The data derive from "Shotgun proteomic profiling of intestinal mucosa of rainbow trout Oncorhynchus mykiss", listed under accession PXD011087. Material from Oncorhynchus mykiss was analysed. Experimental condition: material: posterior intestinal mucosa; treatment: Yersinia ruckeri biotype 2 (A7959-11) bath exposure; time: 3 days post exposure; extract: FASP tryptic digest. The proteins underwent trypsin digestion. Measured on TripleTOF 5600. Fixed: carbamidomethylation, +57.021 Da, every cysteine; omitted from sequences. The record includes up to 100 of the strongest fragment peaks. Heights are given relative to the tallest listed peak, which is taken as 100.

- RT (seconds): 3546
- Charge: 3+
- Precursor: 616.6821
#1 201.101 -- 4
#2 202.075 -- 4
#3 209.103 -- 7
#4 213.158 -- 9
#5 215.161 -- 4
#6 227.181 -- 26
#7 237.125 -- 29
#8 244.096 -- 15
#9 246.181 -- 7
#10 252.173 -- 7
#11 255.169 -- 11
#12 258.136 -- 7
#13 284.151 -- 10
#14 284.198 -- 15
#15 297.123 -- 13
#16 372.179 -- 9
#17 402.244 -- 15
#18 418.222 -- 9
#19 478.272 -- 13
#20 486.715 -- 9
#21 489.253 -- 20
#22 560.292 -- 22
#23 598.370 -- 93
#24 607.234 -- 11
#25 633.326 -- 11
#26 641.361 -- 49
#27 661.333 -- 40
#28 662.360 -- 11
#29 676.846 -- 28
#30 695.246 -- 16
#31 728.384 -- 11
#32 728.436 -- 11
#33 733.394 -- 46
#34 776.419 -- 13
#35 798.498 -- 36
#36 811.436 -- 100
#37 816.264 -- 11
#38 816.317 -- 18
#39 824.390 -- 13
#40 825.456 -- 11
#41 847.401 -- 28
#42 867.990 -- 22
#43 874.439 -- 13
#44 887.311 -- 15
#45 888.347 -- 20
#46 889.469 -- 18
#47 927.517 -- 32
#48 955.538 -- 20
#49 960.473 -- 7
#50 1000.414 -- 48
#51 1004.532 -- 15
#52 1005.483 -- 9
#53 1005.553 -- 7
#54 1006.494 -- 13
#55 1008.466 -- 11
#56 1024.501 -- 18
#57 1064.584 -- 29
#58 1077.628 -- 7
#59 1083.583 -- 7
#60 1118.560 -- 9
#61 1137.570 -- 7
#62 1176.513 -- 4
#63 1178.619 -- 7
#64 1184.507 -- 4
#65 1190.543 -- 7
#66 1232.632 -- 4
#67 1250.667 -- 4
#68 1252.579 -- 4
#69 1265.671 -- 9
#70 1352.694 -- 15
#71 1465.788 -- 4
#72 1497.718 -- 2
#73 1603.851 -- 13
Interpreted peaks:
402.244,y3 +INR
598.370,y5 +PV
798.498,y7 +SI
927.517,y8 +E
1064.584,y9 +H
1178.619,y10 +N
1265.671,y11 +S
633.326,y11^2
1352.694,y12 +S
676.846,y12^2
1465.788,y13 +L
733.394,y13^2
811.436,y15^2 +GV
867.990,y16^2 +L
284.198,b3 +LLG
1137.570,b11
1250.667,b12 +I
1603.851,y15-H2O
560.292,b11-H2O^2
213.158,int(VL)
Possible identities:
- LLGVLSSNHESIPVINR (prob. 0.99)
Precursor mass error: -1.1 ppm
Explained intensity: 42%
Precursor neutral mass: 1847.024 Da
Order not fixed by the main ion series: P13-V14, I15-R17